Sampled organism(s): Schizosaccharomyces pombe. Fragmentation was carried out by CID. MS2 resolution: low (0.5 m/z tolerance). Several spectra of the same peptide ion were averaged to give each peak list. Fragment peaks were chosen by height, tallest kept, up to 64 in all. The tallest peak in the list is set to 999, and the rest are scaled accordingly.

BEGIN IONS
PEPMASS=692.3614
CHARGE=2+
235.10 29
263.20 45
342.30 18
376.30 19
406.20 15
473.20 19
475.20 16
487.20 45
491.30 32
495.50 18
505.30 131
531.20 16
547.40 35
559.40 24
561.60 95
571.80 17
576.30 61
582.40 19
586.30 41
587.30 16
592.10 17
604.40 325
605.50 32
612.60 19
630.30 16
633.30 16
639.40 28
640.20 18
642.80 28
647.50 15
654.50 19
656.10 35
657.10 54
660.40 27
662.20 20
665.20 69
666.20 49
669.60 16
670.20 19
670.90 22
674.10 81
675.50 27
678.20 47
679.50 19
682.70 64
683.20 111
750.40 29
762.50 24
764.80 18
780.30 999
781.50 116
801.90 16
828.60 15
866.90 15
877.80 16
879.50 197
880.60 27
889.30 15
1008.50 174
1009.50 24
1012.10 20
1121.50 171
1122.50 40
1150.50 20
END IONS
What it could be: {"VYIEVPTSNFSK": "99%"}
Modifications: none | Formula: C64H98N14O20 | Calculated monoisotopic mass: 1382.7082 Da | Intensity explained: 66% | Protein match: Ribosome biogenesis protein bms1 (bms1, O94653) | Residues: 347-358 | Protein's organism: Schizosaccharomyces pombe
Interpreted peaks: y7 780.30, b5 604.40, y8 879.50, y9 1008.50, y10 1121.50, b4 505.30, y10^2 561.60, a5 576.30, b2 263.20, b4-H2O 487.20, b5-H2O 586.30, y10 M+1 1122.50, b5 M+1 605.50, a2 235.10, y11^2 642.80, y8 M+1 880.60, y7-H2O 762.50, y9 M+1 1009.50, b10 1150.50, b5-H2O M+1 587.30